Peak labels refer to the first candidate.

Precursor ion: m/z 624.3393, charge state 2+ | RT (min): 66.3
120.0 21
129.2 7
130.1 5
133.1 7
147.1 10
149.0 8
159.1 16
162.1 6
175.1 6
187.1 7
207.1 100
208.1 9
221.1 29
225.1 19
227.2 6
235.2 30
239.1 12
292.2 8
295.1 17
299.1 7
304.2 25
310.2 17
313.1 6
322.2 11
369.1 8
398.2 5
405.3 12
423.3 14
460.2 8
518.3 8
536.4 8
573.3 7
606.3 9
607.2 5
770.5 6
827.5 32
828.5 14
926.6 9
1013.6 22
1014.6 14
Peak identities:
m/z 120.0: imm F
m/z 129.2: y1-H2O
m/z 147.1: y1
m/z 207.1: a2
m/z 235.2: b2
m/z 292.2: y2-H2O
m/z 304.2: b3-H2O
m/z 310.2: y2
m/z 322.2: b3
m/z 405.3: y3-H2O
m/z 423.3: y3
m/z 460.2: b5-H2O
m/z 518.3: y4-H2O
m/z 536.4: y4
m/z 770.5: y6
m/z 827.5: y7
m/z 828.5: y7 isotope
m/z 926.6: y8
m/z 1013.6: y9
m/z 1014.6: y9 isotope
Proposed sequence: SFSVGSFLLYK
Conf.: very strong
Precursor mass error: +3.4 ppm | Backbone bonds with an ion: 8 of 10 | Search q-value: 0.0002 | Protein: Retrotransposon hotspot (RHS) protein 1 (Tb927.5.295b, B2ZWB7) | Residues: 341-351

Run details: The biological material was derived from Trypanosoma brucei. The sample: strain: procyclic form 29-13; material: mitochondrial extract; extract: streptavidin pulldown of biotinylated proteins; genotype: RESC6-TurboID, RESC14 RNAi. The peptides result from digestion with trypsin. Data were collected with HCD fragmentation on Orbitrap Fusion Lumos. Fragment tolerance: 0.5 m/z.